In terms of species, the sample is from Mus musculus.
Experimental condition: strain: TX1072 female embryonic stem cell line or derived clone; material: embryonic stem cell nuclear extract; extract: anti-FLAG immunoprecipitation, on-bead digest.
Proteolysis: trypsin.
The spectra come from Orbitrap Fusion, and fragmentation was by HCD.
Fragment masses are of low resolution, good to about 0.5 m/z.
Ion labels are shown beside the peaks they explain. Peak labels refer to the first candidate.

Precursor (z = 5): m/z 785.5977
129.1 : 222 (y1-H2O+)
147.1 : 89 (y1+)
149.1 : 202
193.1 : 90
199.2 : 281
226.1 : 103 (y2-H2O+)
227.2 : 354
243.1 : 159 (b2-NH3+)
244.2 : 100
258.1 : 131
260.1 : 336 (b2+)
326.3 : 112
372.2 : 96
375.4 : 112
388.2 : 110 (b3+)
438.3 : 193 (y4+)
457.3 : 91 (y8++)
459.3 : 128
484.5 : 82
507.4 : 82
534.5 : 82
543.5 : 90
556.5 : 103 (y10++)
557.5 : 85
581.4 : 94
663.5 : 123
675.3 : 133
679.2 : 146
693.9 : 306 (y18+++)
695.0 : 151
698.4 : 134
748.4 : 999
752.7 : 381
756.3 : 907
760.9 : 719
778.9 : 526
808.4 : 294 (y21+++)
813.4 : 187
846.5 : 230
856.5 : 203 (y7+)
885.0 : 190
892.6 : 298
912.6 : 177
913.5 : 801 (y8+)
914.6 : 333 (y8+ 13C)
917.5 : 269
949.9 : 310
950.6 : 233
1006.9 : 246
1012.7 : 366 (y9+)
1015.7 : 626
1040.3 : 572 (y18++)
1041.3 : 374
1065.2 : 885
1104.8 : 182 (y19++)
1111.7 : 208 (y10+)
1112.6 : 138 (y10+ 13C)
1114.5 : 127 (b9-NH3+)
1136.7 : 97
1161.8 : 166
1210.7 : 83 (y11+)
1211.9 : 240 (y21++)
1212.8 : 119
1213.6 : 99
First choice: MQQENM(+15.99)KPQEQLTLEPYERDHAVVVGVYRPPPK with an M+1 precursor
P(correct): 85%
Alternative assignments: none of these [15%]
Formula: C172H272N48O53S2
Calculated monoisotopic mass: 3921.9506 Da
Protein's organism: Mus musculus
Neutral mass: 3922.952 Da (M+1 peak)
Residues whose order the peaks leave open: M1-Q2, E4-L12, T13-L14, P16-A22, V27-R29